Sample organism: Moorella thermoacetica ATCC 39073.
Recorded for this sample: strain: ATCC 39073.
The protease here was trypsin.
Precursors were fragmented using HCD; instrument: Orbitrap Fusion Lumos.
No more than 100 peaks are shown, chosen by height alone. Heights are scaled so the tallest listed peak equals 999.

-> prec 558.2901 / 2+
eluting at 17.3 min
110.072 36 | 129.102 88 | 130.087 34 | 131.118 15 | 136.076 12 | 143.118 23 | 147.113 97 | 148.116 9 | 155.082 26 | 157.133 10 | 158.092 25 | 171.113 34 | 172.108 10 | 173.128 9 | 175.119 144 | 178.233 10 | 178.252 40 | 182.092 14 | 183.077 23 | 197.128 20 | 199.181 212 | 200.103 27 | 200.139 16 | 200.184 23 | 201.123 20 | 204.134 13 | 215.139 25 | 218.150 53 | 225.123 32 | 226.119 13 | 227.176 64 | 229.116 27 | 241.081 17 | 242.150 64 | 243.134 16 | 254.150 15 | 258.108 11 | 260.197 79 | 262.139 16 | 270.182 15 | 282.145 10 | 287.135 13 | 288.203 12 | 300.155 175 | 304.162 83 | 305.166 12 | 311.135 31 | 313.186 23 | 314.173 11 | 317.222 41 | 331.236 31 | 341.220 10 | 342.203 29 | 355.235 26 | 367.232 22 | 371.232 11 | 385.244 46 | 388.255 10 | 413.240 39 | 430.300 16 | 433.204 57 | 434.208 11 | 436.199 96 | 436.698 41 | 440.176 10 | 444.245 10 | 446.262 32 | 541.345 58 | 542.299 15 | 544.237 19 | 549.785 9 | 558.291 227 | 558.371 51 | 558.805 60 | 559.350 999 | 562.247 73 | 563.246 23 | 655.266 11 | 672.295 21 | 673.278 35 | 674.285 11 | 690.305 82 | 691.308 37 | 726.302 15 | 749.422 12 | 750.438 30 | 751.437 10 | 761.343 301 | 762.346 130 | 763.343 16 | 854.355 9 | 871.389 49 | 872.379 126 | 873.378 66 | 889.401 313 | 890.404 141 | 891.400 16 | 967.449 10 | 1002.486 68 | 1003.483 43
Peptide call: ILQAQEEER
Confidence: confident, 99%
Modifications: none
Formula: C46H78N14O18
Bond coverage: 8 of 8
Peak identities: 175.12 = y1+; 304.16 = y2+; 433.20 = y3+; 562.25 = y4+; 690.31 = y5+; 761.34 = y6+; 889.40 = y7+; 1002.49 = y8+; 227.18 = b2+; 355.24 = b3+; 158.09 = y1-NH3+; 287.14 = y2-NH3+; 544.24 = y4-H2O+; 672.30 = y5-H2O+; 673.28 = y5-NH3+; 871.39 = y7-H2O+; 872.38 = y7-NH3+; 436.20 = y7-H2O++; 199.18 = a2+; 558.29 = p++; 172.11 = QA-CO internal; 200.10 = QA internal; 242.15 = LQ internal; 258.11 = QE internal; 313.19 = LQA internal; 200.18 = a2+ 13C; 305.17 = y2+ 13C; 434.21 = y3+ 13C; 436.70 = y7-H2O++ 13C; 563.25 = y4+ 13C; 674.29 = y5-NH3+ 13C; 691.31 = y5+ 13C; 762.35 = y6+ 13C; 763.34 = y6+ 13C2; 873.38 = y7-NH3+ 13C; 890.40 = y7+ 13C; 891.40 = y7+ 13C2; 1003.48 = y8+ 13C